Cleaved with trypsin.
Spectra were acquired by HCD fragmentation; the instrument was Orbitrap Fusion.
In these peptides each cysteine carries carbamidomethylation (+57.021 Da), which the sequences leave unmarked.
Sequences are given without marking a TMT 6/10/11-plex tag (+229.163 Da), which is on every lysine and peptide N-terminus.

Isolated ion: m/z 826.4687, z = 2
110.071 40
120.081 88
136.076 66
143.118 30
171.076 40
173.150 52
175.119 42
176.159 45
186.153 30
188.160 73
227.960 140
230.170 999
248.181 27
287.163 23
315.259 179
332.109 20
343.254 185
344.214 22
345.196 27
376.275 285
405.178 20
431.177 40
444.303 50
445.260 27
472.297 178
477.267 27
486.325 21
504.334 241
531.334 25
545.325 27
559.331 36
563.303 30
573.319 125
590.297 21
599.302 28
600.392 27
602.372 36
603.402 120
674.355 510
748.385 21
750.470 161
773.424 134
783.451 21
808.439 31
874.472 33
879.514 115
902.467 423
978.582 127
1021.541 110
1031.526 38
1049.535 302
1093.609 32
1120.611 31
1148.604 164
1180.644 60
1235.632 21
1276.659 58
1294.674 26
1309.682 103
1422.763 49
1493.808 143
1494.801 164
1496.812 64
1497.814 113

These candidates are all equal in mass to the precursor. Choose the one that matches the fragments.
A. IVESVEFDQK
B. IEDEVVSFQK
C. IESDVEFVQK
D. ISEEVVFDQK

C

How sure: very high
Assigned peaks:
120.08: imm F
230.17: intact tag
315.26: a1
332.11: internal-ESD
343.25: b1
376.28: y1
431.18: internal-ESDV
444.30: a2
472.30: b2
486.33: y2-H2O
504.33: y2
531.33: a3
559.33: b3
603.40: y3
674.36: b4
750.47: y4
773.42: b5
874.47: a6
879.51: y5
902.47: b6
978.58: y6
1021.54: a7
1031.53: b7-H2O
1049.54: b7
1093.61: y7
1120.61: a8
1148.60: b8
1180.64: y8
1276.66: b9
1309.68: y9